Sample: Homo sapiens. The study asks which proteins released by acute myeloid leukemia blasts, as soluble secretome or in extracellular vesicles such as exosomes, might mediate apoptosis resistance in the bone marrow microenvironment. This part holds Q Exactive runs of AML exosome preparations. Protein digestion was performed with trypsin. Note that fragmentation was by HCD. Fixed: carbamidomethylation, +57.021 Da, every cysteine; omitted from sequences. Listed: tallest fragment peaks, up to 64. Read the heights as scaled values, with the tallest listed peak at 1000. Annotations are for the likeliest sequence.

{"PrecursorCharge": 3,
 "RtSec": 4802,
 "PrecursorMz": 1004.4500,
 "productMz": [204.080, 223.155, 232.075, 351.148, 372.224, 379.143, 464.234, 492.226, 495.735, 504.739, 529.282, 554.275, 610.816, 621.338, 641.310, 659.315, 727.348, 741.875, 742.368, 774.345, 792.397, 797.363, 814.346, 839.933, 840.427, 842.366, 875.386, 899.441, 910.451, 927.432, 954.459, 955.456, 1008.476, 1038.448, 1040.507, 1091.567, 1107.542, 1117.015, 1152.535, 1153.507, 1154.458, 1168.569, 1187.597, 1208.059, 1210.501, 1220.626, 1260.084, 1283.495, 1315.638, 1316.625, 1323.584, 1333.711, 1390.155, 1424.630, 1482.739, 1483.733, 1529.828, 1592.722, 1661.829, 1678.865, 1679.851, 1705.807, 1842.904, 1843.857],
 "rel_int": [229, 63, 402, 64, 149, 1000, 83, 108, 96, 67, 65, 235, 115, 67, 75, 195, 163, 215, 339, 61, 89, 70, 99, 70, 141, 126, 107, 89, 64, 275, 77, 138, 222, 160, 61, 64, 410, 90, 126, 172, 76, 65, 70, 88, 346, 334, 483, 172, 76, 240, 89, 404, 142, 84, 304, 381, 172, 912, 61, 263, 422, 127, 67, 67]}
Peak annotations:
204.080  a2
232.075  b2
351.148  a3
379.143  b3
464.234  a4
492.226  b4
641.310  y5-H2O
659.315  y5
774.345  y6
875.386  y7
1038.448  y8
1117.015  y20++
1152.535  y21++
1208.059  y22-NH3++
1210.501  y10
1260.084  y23++
1316.625  y24++
1323.584  y11
1390.155  y25++
1424.630  y12
1592.722  y14
1705.807  y15
Suggested sequence: CAFISQASATMHLPATIGDYTDFYSSR as its M+1 isotope
Probability: 90%
Modifications: only the fixed ones | Theoretical neutral mass: 3009.3637 Da | Bonds covered: 14 of 26 | Organism: Homo sapiens | Measured neutral mass: 3010.328 Da (M+1 peak)